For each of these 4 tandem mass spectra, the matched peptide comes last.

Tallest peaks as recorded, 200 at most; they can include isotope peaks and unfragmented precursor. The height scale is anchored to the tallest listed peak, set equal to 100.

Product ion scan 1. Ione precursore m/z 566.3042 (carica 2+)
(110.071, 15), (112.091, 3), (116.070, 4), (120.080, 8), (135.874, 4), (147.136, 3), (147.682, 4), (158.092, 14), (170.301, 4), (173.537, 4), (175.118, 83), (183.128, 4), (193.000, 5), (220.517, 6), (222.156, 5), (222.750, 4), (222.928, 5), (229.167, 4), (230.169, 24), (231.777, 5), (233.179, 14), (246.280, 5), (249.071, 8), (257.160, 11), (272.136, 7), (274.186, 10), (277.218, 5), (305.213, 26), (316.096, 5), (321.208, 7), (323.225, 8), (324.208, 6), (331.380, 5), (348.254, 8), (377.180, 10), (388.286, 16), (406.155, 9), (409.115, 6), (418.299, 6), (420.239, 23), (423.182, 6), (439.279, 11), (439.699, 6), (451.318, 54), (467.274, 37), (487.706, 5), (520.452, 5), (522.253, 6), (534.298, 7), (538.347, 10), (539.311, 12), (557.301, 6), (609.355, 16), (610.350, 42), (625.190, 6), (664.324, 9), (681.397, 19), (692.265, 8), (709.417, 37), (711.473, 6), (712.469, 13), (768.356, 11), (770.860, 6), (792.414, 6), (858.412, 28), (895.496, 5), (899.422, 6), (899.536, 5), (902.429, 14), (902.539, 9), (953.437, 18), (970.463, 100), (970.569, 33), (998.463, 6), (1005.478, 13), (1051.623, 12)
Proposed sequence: [+304.2071]-YAAVC[+45.9877]VR
Reliability: 90%
From protein: Transport and Golgi organization 2 homolog (Tango2, P54797)
Protein positions: 224-230
Precursor neutral mass: 1130.594 Da
Peak labels: [(158.092, "y_1-NH3"), (175.118, "y_1"), (257.160, "y_2-NH3"), (274.186, "y_2"), (305.213, "tag ion"), (406.155, "y_3-NH3"), (423.182, "y_3"), (522.253, "y_4"), (539.311, "b_2"), (557.301, "precursor-H2O++"), (610.350, "b_3"), (664.324, "y_6"), (709.417, "b_4"), (858.412, "b_5")]

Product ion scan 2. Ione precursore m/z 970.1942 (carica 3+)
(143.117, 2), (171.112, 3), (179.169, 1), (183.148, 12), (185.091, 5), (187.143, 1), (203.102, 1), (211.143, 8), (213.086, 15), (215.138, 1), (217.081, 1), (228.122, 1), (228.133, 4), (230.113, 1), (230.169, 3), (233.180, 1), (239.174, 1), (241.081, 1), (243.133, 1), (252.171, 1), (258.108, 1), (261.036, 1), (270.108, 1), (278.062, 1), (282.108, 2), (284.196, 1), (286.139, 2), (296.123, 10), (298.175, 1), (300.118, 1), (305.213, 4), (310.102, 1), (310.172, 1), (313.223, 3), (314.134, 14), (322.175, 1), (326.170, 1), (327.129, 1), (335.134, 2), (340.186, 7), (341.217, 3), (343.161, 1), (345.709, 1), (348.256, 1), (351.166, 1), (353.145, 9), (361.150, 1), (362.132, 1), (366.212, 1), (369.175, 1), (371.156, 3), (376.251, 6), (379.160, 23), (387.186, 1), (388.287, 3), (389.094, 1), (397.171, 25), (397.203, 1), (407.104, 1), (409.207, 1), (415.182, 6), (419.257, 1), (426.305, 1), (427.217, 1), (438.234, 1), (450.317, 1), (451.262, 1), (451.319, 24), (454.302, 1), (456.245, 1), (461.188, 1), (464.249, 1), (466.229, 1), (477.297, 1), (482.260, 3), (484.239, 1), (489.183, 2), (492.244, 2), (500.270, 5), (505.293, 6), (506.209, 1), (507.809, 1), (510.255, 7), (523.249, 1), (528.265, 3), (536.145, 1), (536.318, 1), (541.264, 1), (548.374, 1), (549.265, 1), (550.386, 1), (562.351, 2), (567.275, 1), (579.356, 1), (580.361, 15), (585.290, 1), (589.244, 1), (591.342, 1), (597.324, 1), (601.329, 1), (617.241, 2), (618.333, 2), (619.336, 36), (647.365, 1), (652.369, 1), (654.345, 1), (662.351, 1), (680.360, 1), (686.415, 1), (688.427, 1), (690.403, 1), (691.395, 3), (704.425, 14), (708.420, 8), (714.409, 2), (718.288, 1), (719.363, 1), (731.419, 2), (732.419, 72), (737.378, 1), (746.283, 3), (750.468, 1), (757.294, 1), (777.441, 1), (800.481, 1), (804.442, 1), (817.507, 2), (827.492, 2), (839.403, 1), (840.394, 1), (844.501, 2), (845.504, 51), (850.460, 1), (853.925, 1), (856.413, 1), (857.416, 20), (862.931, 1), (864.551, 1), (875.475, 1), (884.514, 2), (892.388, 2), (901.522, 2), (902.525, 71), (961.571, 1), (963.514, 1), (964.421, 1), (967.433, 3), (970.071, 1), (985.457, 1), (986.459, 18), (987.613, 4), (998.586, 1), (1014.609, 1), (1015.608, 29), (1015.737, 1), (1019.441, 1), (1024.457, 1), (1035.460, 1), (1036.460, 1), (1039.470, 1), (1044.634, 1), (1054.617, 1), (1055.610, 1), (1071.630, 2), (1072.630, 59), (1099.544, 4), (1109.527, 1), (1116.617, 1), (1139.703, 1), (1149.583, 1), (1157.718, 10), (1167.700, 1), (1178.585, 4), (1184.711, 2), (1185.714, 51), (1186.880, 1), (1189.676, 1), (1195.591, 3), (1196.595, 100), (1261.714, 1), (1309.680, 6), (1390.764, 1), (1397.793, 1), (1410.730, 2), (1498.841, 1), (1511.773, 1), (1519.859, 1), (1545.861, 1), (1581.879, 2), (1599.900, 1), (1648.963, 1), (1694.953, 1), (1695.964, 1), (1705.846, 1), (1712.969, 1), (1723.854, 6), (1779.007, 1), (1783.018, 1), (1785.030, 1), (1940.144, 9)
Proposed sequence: [+304.2071]-AENIIGLGLPDTTIPIEC[+45.9877]QEK[+304.2071]
Reliability: 90%
From protein: Titin (Ttn, A2ASS6)
Protein positions: 19273-19293
Precursor neutral mass: 2907.561 Da
Peak labels: [(143.117, "internal IG-CO"), (171.112, "internal IG"), (183.148, "internal LP-CO"), (185.091, "internal PD-CO"), (187.143, "internal TI-CO"), (203.102, "internal TT"), (211.143, "internal LP"), (213.086, "internal PD"), (215.138, "internal TI"), (217.081, "internal DT"), (228.133, "internal NI"), (230.113, "internal QE-CO"), (243.133, "internal IE"), (258.108, "internal QE"), (278.062, "internal C[+45.9877]Q"), (284.196, "internal IIG"), (296.123, "internal PDT-H2O"), (305.213, "tag ion"), (314.134, "internal PDT"), (322.175, "internal PIE-H2O"), (326.170, "internal LPD"), (340.186, "internal PIE"), (341.217, "internal NII"), (345.709, "y_3-H2O++"), (348.256, "a_1"), (376.251, "b_1"), (389.094, "internal EC[+45.9877]Q-H2O"), (407.104, "internal EC[+45.9877]Q"), (415.182, "internal PDTT"), (427.217, "internal LPDT"), (451.319, "y_1"), (477.297, "a_2"), (489.183, "internal PIEC[+45.9877]"), (505.293, "b_2"), (528.265, "internal PDTTI"), (536.145, "internal EC[+45.9877]QE"), (562.351, "y_2-H2O"), (580.361, "y_2"), (591.342, "a_3"), (601.329, "b_3-H2O"), (617.241, "internal PIEC[+45.9877]Q"), (619.336, "b_3"), (690.403, "y_3-H2O"), (691.395, "y_3-NH3"), (704.425, "a_4"), (708.420, "y_3"), (714.409, "b_4-H2O"), (732.419, "b_4"), (746.283, "internal PIEC[+45.9877]QE"), (817.507, "a_5"), (827.492, "b_5-H2O"), (839.403, "y_4-H2O"), (840.394, "y_4-NH3"), (845.504, "b_5"), (853.925, "y_12-NH3++"), (857.416, "y_4"), (884.514, "b_6-H2O"), (902.525, "b_6"), (986.459, "y_5"), (987.613, "a_7"), (998.586, "b_7-NH3"), (1015.608, "b_7"), (1044.634, "a_8"), (1054.617, "b_8-H2O"), (1072.630, "b_8"), (1099.544, "y_6"), (1157.718, "a_9"), (1167.700, "b_9-H2O"), (1178.585, "y_7-H2O"), (1185.714, "b_9"), (1196.595, "y_7"), (1309.680, "y_8"), (1397.793, "b_11"), (1410.730, "y_9"), (1498.841, "b_12"), (1511.773, "y_10"), (1581.879, "b_13-H2O"), (1599.900, "b_13"), (1694.953, "b_14-H2O"), (1705.846, "y_12-H2O"), (1712.969, "b_14"), (1723.854, "y_12")]

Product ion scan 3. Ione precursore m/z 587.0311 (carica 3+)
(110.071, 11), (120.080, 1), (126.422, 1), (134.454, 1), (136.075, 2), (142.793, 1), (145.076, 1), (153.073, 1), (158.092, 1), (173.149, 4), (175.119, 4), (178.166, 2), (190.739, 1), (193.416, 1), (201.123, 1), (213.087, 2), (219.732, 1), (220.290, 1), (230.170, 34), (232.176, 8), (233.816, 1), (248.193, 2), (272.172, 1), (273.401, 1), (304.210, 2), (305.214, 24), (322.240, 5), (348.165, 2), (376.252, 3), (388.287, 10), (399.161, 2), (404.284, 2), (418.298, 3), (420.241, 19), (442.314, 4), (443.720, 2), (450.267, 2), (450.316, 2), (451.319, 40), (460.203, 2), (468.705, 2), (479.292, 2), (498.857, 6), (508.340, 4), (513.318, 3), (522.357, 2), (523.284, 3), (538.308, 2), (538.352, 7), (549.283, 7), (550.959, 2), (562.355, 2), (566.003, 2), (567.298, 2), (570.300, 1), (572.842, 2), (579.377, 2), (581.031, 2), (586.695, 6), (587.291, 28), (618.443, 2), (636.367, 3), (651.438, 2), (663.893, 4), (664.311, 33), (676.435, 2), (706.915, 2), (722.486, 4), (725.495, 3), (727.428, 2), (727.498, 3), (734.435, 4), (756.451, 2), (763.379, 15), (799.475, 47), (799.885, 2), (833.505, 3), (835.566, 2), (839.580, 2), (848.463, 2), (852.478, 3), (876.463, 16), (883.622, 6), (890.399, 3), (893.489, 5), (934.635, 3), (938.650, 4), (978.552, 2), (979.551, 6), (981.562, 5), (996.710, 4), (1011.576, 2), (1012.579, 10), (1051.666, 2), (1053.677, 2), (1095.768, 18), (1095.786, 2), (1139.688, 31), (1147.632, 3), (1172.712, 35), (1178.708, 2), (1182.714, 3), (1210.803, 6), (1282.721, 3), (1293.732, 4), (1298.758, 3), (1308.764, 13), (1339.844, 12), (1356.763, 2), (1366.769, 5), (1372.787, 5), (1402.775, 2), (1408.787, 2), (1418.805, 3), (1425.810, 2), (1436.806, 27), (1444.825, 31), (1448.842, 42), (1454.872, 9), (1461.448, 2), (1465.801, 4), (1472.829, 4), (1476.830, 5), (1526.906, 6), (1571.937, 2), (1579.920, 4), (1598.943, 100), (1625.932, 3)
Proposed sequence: (tmtpro)-DEDVLK(tmtpro)K(tmtpro)
Reliability: 99%
Calculated monoisotopic mass: 1758.0709 Da
Error: +0.3 ppm
Explained intensity: 25%
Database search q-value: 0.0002
From protein: ATP-dependent RNA helicase DDX39A (Ddx39a, Q8VDW0)
Protein positions: 156-162
Precursor neutral mass: 1758.071 Da
Residues the ladder does not order: none
Peak labels: [(305.214, "tag ion"), (420.241, "b_1"), (442.314, "y_2++"), (451.319, "y_1"), (498.857, "y_3++"), (549.283, "b_2"), (581.031, "precursor-H2O+++"), (664.311, "b_3"), (763.379, "b_4"), (848.463, "a_5"), (876.463, "b_5"), (883.622, "y_2"), (996.710, "y_3"), (1095.768, "y_4"), (1210.803, "y_5"), (1308.764, "b_6"), (1339.844, "y_6")]

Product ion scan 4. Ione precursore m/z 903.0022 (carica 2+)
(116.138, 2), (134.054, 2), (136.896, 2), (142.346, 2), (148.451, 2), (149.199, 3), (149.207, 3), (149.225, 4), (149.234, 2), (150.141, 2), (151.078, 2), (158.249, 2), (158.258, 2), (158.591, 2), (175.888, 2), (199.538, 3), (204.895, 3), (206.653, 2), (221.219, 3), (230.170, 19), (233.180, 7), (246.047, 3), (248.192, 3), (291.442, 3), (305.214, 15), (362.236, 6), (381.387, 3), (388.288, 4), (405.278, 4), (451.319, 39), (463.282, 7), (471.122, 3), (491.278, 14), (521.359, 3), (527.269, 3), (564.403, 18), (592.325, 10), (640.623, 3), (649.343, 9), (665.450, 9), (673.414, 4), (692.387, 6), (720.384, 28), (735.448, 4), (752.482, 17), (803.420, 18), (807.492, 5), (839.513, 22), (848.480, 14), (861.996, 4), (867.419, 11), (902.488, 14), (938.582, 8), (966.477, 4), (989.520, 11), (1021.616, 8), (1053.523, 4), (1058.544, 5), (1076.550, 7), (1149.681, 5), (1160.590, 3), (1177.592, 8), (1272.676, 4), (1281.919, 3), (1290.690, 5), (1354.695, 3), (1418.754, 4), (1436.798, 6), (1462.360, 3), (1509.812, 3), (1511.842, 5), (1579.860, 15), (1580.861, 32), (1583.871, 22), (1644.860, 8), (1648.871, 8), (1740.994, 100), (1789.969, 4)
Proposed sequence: (tmtpro)-GETGAM(ox)VSSTLK(tmtpro)
Reliability: 99%
Calculated monoisotopic mass: 1803.9897 Da
Error: +0.1 ppm
Explained intensity: 43%
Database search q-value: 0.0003
From protein: Ryanodine receptor 1 (Ryr1, E9PZQ0)
Protein positions: 3791-3802
Precursor neutral mass: 1803.990 Da
Residues the ladder does not order: none
Peak labels: [(305.214, "tag ion"), (362.236, "b_1"), (451.319, "y_1"), (463.282, "a_2"), (491.278, "b_2"), (564.403, "y_2"), (592.325, "b_3"), (649.343, "b_4"), (665.450, "y_3"), (692.387, "a_5"), (720.384, "b_5"), (752.482, "y_4"), (803.420, "b_6-CH4SO"), (839.513, "y_5"), (867.419, "b_6"), (902.488, "b_7-CH4SO"), (938.582, "y_6"), (989.520, "b_8-CH4SO"), (1021.616, "y_7-CH4SO"), (1053.523, "b_8"), (1076.550, "b_9-CH4SO"), (1149.681, "y_9-CH4SO"), (1290.690, "b_11-CH4SO")]

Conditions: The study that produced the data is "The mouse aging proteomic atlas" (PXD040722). The sample was sourced from Mus musculus. The digestion used trypsin. Instrument for these spectra: Orbitrap Fusion Lumos.